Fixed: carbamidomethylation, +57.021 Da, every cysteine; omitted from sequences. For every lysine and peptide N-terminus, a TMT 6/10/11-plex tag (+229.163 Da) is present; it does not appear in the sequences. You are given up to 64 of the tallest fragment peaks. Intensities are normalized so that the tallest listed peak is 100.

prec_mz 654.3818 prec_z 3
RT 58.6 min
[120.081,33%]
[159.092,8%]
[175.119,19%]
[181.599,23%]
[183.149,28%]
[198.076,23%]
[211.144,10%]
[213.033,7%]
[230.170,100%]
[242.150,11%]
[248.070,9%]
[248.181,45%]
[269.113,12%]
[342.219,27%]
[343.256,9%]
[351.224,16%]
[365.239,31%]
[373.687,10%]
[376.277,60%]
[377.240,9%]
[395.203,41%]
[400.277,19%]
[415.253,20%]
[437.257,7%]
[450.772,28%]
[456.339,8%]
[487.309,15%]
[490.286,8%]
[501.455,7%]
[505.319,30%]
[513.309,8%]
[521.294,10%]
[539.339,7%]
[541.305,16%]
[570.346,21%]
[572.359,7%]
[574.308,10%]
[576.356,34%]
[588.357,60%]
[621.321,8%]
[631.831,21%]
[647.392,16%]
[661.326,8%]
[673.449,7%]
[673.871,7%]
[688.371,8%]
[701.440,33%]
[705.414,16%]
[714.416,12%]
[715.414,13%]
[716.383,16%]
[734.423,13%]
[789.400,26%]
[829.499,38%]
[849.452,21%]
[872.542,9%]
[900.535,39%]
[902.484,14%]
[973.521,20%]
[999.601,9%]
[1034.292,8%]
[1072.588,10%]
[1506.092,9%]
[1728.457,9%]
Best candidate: GLSTLQAVLDSAAEK
Estimated confidence: 99%
PTMs: only the fixed ones
Molecular formula: C80[13C]8H151N19[15N]2O28
Monoisotopic mass: 1960.1247 Da
Precursor mass error: -0.6 ppm
Protein: Glutamate receptor 2 (Gria2, P19491)
Protein positions: 157-171
Species: Rattus norvegicus
Observed mass: 1960.124 Da
Peaks accounted for:
230.17	tag ion
376.28	y1
400.28	b2
415.25	internal LSTL
487.31	b3
505.32	y2
521.29	y13+++
570.35	b4-H2O
576.36	y3
588.36	b4
647.39	y4
673.45	a5
701.44	b5
734.42	y5
829.50	b6
849.45	y6
872.54	a7
900.54	b7
999.60	b8

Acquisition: Organism(s): Rattus norvegicus. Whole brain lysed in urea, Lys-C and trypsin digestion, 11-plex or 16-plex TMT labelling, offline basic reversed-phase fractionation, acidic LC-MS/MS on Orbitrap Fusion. Peptides were generated by digestion with trypsin. The mass spectrometer used was Orbitrap Fusion, with HCD as the fragmentation method.